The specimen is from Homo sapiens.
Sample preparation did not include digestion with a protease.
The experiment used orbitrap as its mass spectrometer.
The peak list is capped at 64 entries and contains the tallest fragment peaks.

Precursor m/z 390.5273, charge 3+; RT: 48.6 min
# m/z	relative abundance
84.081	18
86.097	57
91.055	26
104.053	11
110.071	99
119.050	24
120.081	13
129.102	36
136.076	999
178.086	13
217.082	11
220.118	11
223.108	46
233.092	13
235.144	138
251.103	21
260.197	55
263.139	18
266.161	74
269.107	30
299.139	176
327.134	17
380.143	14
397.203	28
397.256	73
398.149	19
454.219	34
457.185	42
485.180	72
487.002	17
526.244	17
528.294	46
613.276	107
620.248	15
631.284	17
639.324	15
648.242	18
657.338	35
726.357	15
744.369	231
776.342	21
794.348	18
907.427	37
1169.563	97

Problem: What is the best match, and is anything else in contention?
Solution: VYYSEMHKI
Estimated probability: 0.99

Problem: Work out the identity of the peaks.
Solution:
  84.081 imm K-NH3
  86.097 imm L/I
  104.053 imm M
  110.071 imm H
  136.076 imm Y
  217.082 internal-SE
  223.108 internal-YS-CO
  233.092 internal-YS-H2O
  235.144 a_2
  251.103 internal-YS
  260.197 y_2
  263.139 b_2
  266.161 internal-HK
  269.107 internal-MH
  299.139 internal-YY-CO
  327.134 internal-YY
  380.143 internal-YSE
  397.203 internal-MHK
  397.256 y_3
  398.149 internal-EMH
  454.219 y_7 2+
  485.180 internal-SEMH
  526.244 internal-EMHK
  528.294 y_4
  639.324 y_5-H2O
  657.338 y_5
  726.357 y_6-H2O
  744.369 y_6
  907.427 y_7
  1169.563 precursor

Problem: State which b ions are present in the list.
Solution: b2.

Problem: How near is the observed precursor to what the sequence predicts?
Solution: m/z (calc) = 390.5268; error = +1.2 ppm.

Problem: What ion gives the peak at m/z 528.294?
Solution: m/z 528.294 is assigned as y_4, that is, the last 4 residues (MHKI), charge 1+.

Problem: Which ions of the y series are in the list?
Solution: y2, y3, y4, y5, y6 and y7.